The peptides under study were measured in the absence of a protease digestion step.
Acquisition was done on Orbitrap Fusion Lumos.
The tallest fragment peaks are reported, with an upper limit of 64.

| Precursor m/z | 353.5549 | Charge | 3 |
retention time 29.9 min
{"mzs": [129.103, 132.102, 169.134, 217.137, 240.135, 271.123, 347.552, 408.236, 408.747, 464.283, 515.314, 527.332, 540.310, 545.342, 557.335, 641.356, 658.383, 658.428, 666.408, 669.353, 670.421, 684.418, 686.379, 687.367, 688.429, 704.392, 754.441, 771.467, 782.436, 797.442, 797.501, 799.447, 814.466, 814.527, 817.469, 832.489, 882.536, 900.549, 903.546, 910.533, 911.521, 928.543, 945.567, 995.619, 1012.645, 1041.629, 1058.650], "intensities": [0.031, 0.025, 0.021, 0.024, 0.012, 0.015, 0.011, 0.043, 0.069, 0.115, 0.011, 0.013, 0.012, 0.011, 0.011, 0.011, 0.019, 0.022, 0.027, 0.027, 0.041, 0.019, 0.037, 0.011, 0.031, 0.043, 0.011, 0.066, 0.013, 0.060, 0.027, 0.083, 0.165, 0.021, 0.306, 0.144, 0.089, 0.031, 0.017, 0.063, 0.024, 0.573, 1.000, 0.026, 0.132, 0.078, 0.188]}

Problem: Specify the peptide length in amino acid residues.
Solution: 8 residues in total.

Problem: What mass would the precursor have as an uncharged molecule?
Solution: First m/z − 1.00728, then × 3: 1057.643 Da.

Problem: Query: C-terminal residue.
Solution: Leucine or isoleucine (L/I).

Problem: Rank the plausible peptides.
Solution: IMRLREKL
ID confidence: high, 99%

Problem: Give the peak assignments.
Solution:
| m/z | ion |
|---|---|
| 132.102 | y1 |
| 545.342 | y4 |
| 658.428 | y5 |
| 814.527 | y6 |
| 945.567 | y7 |
| 670.421 | b5 |
| 464.283 | b7^2+ |
| 527.332 | y4-H2O |
| 797.501 | y6-NH3 |
| 928.543 | y7-NH3 |
| 782.436 | b6-NH3 |
| 910.533 | b7-NH3 |
| 217.137 | a2 |
| 347.552 | prec-H2O^3+ |
| 1058.650 | prec |
| 557.335 | MRLR internal |

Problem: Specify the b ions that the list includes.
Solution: b5 and b7.

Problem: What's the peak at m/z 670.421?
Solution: The ion b5 gives the peak at m/z 670.421; it corresponds to the first 5 residues (IMRLR), charge 1+.